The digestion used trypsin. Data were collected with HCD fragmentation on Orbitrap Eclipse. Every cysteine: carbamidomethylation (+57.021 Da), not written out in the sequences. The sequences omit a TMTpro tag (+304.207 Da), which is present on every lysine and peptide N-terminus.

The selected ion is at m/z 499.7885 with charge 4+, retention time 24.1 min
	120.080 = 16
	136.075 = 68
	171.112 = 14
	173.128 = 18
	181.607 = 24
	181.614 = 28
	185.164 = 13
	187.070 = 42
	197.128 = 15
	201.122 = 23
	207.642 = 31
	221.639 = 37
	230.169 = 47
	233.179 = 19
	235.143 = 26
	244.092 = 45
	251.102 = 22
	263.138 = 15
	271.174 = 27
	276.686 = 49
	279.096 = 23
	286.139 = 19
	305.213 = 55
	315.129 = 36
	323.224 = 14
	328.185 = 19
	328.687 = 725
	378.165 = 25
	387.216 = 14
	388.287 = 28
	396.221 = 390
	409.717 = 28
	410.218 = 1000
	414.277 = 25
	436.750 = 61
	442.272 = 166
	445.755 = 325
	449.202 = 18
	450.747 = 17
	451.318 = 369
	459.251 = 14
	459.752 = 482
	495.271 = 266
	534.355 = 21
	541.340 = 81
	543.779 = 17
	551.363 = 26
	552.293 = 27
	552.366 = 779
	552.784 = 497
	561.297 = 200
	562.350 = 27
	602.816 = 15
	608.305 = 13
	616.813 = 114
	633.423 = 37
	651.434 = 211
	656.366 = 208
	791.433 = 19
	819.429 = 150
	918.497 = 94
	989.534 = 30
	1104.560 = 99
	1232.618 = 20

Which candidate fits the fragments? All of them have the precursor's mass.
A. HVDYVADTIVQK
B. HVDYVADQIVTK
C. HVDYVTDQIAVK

Selected: B, HVDYVADQIVTK. Matches among the b and y ions: 15 for A, 20 for B and 11 for C.

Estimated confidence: very high
Interpreted peaks: [(136.08, "Y immonium"), (171.11, "int VA"), (173.13, "int VT-CO"), (187.07, "int AD"), (201.12, "int VT"), (221.64, "b1²⁺"), (235.14, "int YV-CO"), (244.09, "int DQ"), (251.10, "int DY-CO"), (263.14, "int YV"), (271.17, "b2²⁺"), (276.69, "y2²⁺"), (279.10, "int DY"), (286.14, "int VAD"), (305.21, "whole tag"), (315.13, "int ADQ"), (328.69, "b3²⁺"), (378.17, "int VDY"), (410.22, "b4²⁺"), (414.28, "a1"), (442.27, "b1"), (449.20, "int DYVA"), (450.75, "b5-H2O²⁺"), (451.32, "y1"), (459.75, "b5²⁺"), (495.27, "b6²⁺"), (534.36, "y2-H2O"), (541.34, "b2"), (543.78, "b7-H2O²⁺"), (552.37, "y2"), (552.78, "b7²⁺"), (608.31, "b8-NH3²⁺"), (616.81, "b8²⁺"), (633.42, "y3-H2O"), (651.43, "y3"), (656.37, "b3"), (791.43, "a4"), (819.43, "b4"), (918.50, "b5"), (989.53, "b6"), (1104.56, "b7"), (1232.62, "b8")]